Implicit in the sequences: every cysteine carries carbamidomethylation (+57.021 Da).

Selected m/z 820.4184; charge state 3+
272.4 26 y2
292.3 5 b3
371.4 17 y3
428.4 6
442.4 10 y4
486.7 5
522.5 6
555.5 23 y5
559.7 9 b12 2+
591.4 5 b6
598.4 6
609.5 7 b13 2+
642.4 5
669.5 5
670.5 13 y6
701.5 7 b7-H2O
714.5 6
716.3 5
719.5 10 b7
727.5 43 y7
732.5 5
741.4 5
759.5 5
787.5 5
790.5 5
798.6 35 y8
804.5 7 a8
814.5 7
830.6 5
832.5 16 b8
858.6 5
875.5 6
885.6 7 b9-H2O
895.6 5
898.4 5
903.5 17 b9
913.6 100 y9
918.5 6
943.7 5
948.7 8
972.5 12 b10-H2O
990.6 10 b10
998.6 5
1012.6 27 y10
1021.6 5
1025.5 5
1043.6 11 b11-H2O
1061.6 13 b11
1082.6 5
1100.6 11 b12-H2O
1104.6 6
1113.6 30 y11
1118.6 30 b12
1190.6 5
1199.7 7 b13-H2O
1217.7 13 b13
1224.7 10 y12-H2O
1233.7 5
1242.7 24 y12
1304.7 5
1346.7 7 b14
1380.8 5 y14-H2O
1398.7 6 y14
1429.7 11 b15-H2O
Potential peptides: {"YAGLADQLASAGVETVDAGDLAVPR": "confident, 99%"}
Modified residues: none
Monoisotopic mass: 2458.2340 Da
Backbone bonds with an ion: 19 of 24
Neutral mass: 2458.233 Da

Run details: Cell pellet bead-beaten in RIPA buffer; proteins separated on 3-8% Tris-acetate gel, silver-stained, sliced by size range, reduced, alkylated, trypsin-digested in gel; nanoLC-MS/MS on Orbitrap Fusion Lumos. Conditions of this sample: run type: fraction series; organism: Candidatus Nanohaloarchaeum antarcticus with Halorubrum lacusprofundi (enrichment co-culture); material: cells (whole cell protein extract); extract: SDS-PAGE gel slice, in-gel trypsin digest; fraction: gel slice below 52 kDa. Protease used: trypsin. The measurements were made on Orbitrap Fusion Lumos. The fragment scans are low resolution (about ±0.5 m/z).